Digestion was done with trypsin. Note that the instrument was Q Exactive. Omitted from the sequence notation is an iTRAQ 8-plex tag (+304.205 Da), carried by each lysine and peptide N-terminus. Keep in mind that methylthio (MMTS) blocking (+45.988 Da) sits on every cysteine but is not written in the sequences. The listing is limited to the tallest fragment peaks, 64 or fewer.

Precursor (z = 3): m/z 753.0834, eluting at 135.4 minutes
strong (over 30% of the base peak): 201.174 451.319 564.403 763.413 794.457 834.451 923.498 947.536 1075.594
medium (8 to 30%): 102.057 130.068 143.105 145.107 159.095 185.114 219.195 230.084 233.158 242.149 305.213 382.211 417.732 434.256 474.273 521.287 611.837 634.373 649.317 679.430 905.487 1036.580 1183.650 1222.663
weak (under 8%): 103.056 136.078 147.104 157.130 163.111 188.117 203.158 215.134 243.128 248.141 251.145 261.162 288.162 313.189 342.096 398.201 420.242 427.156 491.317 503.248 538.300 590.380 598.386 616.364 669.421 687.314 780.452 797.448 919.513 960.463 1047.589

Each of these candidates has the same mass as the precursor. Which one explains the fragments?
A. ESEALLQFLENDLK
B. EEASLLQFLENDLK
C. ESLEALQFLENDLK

ESLEALQFLENDLK, option C. Number of matched b and y ions: 9 for A, 8 for B and 11 for C.

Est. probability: 0.99
Annotated peaks: 451.319 -> y1, 564.403 -> y2, 679.430 -> y3, 434.256 -> b1, 521.287 -> b2, 634.373 -> b3, 763.413 -> b4, 834.451 -> b5, 947.536 -> b6, 1075.594 -> b7, 1222.663 -> b8, 905.487 -> y5-NH3, 616.364 -> b3-H2O, 242.149 -> internal LQ, 261.162 -> internal FL, 313.189 -> internal ALQ, 305.213 -> intact tag